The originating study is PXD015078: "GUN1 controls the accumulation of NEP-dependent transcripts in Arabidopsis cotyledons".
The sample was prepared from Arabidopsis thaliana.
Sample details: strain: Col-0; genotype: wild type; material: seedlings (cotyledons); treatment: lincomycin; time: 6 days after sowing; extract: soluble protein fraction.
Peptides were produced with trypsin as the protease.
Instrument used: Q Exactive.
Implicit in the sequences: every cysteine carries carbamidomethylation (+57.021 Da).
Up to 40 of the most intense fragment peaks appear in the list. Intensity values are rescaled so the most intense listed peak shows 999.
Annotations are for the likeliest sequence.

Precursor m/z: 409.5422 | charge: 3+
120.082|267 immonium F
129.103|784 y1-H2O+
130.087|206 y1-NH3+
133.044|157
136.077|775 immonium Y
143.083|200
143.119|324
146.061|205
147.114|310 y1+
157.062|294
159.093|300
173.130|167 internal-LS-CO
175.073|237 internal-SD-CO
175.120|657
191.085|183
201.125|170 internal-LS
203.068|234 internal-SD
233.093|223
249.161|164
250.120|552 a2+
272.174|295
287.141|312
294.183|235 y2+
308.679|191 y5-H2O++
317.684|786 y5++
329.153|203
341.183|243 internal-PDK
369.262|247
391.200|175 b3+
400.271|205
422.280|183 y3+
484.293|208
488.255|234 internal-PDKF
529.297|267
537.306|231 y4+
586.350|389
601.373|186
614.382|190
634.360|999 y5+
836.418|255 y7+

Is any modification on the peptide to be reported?
No.

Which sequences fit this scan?
NYLSDPDKFK, very strong, 99%

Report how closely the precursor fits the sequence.
The theoretical m/z is 409.5399, which gives an error of +5.6 ppm.